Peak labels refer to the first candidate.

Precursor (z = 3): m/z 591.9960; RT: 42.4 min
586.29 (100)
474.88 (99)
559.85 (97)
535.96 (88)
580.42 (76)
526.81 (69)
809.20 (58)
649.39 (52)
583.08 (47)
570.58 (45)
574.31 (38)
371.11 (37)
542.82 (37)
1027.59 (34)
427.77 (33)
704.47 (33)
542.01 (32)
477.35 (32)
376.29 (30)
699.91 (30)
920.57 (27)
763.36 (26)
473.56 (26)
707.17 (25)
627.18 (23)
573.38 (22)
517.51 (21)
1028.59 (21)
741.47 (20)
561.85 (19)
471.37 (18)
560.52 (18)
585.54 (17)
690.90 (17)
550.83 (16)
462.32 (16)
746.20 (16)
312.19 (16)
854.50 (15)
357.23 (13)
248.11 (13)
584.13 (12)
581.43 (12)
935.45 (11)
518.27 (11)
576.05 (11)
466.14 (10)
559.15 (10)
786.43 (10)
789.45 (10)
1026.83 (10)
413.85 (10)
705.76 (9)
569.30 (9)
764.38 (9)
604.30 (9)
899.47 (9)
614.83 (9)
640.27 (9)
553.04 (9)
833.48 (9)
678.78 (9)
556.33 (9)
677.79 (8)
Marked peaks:
ion	m/z
y1	376.29
y2	477.35
y4	704.47
y5	833.48
y6	920.57
y7²⁺	517.51
b4	604.30
b5	741.47
b5²⁺	371.11
b6	854.50
b6²⁺	427.77
b7²⁺	471.37
b8²⁺	535.96
b10²⁺	649.39
b11²⁺	699.91
y3-H2O	573.38
b8-H2O²⁺	526.81
Match: [+229.1629]-GTESHLSELNTK[+229.1629]
Estimated confidence: confident, 99%
Close rivals: none found
Elemental formula: C70[13C]8H130N18[15N]2O26
Share of listed intensity explained: 32%
Organism: Homo sapiens

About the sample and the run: This one is from Homo sapiens. Experimental condition: fraction: 18. Peptides were generated by digestion with trypsin. Acquisition details: instrument Orbitrap Fusion Lumos, fragmentation CID. Low-resolution MS/MS; allow 0.5 m/z on fragment masses.